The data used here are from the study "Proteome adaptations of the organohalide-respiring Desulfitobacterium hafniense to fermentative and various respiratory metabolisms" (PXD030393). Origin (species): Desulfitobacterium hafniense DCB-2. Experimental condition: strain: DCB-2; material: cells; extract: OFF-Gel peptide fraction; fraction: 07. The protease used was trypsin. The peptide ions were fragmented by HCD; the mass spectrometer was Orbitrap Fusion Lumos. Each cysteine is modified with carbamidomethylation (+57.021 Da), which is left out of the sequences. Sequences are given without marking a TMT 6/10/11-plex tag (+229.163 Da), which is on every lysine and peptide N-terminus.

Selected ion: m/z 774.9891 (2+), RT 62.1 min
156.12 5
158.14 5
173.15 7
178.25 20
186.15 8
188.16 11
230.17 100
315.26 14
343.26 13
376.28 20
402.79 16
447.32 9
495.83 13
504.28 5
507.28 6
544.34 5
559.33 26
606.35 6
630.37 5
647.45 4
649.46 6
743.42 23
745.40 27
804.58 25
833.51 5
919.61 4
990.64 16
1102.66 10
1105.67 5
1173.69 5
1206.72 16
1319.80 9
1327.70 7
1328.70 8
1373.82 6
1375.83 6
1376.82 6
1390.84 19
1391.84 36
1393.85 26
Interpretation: LTDADKAK
Reliability: 99%
Elemental formula: C60[13C]12H124N13[15N]3O20
Theoretical neutral mass: 1547.9491 Da
Mass error: +9.4 ppm
Bond coverage: 7 of 7
Source protein: Peptidoglycan-binding LysM (Dhaf_2242, B8FSR2)
Observed mass: 1547.964 Da
Stretches of unproven order: none
Assignments:
y1: 376.28
y2: 447.32
y3: 804.58
y4: 919.61
y5: 990.64
y5^2: 495.83
y6: 1105.67
y7: 1206.72
b1: 343.26
b3: 559.33
b4: 630.37
b5: 745.40
b6: 1102.66
b7: 1173.69
y6-H2O^2: 544.34
a1: 315.26
intact tag: 230.17